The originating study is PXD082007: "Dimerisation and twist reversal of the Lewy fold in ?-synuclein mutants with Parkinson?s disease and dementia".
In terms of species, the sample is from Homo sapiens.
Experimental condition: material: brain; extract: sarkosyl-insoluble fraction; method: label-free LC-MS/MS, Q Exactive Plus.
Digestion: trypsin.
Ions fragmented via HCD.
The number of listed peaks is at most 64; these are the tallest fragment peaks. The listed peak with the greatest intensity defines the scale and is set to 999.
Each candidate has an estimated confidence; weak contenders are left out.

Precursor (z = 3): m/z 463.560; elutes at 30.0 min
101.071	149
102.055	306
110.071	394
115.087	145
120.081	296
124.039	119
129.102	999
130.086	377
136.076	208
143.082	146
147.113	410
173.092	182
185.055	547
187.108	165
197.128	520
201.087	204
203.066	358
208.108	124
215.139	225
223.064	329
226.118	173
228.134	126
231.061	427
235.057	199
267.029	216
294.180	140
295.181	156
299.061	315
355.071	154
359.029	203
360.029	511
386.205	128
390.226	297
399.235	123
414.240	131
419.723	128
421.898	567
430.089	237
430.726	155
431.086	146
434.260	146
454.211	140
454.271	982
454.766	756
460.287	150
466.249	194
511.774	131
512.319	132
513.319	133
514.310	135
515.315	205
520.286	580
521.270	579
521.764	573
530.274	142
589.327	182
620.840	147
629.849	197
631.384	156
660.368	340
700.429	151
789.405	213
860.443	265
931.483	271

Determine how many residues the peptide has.
Residues: 13.

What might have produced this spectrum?
* DDVQAAEAEANKK - secure

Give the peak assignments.
101.071 is immonium Q; 102.055 is immonium E; 129.102 is y1-H2O; 130.086 is y1-NH3; 147.113 is y1; 203.066 is a2; 231.061 is b2; 386.205 is y7-H2O 2+; 430.726 is y8 2+; 460.287 is y4; 466.249 is y9 2+; 521.270 is y10-H2O 2+; 521.764 is y10-NH3 2+; 530.274 is y10 2+; 589.327 is y5; 660.368 is y6; 789.405 is y7; 860.443 is y8; 931.483 is y9

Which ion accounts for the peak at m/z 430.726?
The annotation at m/z 430.726 is y8 2+, which stands for the last 8 residues (AEAEANKK), charge 2+.